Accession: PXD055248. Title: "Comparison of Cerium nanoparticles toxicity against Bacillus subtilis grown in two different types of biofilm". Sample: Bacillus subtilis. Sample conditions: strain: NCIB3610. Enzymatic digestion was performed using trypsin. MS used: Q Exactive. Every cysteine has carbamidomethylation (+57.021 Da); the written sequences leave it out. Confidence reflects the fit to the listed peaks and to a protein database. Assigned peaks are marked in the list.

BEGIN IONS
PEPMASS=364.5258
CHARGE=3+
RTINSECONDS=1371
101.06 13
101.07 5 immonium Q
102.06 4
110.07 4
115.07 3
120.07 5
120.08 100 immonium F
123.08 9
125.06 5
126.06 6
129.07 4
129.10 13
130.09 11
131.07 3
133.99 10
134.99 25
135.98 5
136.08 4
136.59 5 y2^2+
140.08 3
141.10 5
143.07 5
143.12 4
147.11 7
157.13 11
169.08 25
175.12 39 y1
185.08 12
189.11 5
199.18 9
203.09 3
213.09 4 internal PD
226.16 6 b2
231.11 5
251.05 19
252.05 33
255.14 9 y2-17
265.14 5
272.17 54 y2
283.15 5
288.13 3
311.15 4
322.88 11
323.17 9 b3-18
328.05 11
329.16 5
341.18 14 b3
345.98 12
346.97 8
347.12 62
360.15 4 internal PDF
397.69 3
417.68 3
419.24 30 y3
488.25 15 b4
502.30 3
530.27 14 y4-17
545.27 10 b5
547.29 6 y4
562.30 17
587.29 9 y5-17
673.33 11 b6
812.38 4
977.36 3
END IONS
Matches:
* KPDFGQFPR [99%]
Formula: C51H74N14O13 | Error: -0.4 ppm | Intensity explained: 45% | Cleavages seen: 7 of 8 | From protein: 1,4-dihydroxy-2-naphthoyl-CoA synthase (menB, P23966) | Residues: 261-269 | Species: Bacillus subtilis | Observed mass: 1090.556 Da